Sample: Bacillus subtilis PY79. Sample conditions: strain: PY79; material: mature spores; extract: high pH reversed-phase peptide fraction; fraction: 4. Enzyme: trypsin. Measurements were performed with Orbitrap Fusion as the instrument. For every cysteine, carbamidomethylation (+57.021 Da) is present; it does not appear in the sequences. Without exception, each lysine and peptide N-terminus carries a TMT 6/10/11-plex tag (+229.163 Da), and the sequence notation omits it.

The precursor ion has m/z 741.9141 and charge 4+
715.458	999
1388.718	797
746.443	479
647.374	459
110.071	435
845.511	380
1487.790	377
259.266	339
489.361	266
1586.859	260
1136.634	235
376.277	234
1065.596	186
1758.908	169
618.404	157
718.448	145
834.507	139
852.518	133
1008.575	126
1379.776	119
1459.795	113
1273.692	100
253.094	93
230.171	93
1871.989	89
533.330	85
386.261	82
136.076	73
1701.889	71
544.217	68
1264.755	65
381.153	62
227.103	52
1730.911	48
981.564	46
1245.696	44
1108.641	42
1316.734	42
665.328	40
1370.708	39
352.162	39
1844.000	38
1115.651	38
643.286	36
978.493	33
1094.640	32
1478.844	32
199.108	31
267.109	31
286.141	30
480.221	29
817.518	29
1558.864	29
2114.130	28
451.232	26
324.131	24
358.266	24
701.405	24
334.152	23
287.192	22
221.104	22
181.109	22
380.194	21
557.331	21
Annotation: 110.071 = immonium H; 136.076 = immonium Y; 199.108 = int. PE-CO; 227.103 = int. PE; 230.171 = tag ion; 253.094 = int. HD; 267.109 = int. EH; 287.192 = b1; 324.131 = int. AHD; 352.162 = int. HDV; 358.266 = a2; 376.277 = y1; 380.194 = int. LEH; 381.153 = int. GAHD; 386.261 = b2; 451.232 = int. HDVV; 489.361 = y2; 533.330 = b3; 618.404 = y3; 647.374 = b4; 715.458 = y4; 718.448 = a5; 746.443 = b5; 817.518 = a6; 834.507 = y5-H2O; 845.511 = b6; 852.518 = y5; 981.564 = y6; 1008.575 = b7; 1065.596 = b8; 1094.640 = y7; 1108.641 = a9; 1136.634 = b9; 1245.696 = a10; 1264.755 = y9; 1273.692 = b10; 1370.708 = b11-H2O; 1388.718 = b11; 1459.795 = a12; 1487.790 = b12; 1558.864 = a13; 1586.859 = b13
Peptide: GVFNVVYGAHDVVNGILEHPEIK
Probability correct: 0.99
Modified residues: only the fixed ones; Monoisotopic mass: 2963.6275 Da; Explained intensity: 84%; Cleavages seen: 21 of 22; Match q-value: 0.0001; Observed mass: 2963.627 Da; Residues the ladder does not order: G15-I16